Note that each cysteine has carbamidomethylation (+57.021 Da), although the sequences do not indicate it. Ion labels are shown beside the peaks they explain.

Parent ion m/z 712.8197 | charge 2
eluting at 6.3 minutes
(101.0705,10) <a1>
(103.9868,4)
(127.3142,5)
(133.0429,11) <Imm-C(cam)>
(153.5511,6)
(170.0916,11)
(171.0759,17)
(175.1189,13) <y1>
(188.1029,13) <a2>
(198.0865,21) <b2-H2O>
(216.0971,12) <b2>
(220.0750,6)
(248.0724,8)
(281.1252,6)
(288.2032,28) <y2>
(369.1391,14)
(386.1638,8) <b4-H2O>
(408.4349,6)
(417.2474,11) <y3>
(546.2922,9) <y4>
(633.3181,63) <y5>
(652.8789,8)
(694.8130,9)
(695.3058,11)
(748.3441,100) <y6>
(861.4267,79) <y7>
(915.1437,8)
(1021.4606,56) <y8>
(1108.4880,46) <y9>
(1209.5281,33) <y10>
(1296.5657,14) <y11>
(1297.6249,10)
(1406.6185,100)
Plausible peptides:
* QSTSCLDSEEIR | very high
PTMs: only the fixed ones; Molecular formula: C55H93N17O25S; Matched intensity: 70%; Bonds covered: 11 of 11; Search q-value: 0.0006; Neutral mass: 1423.625 Da; Order not fixed by the main ion series: none

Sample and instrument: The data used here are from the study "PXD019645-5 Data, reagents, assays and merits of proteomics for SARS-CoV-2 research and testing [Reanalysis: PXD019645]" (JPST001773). Proteolytic enzyme: trypsin. Which instrument? Orbitrap Fusion Lumos.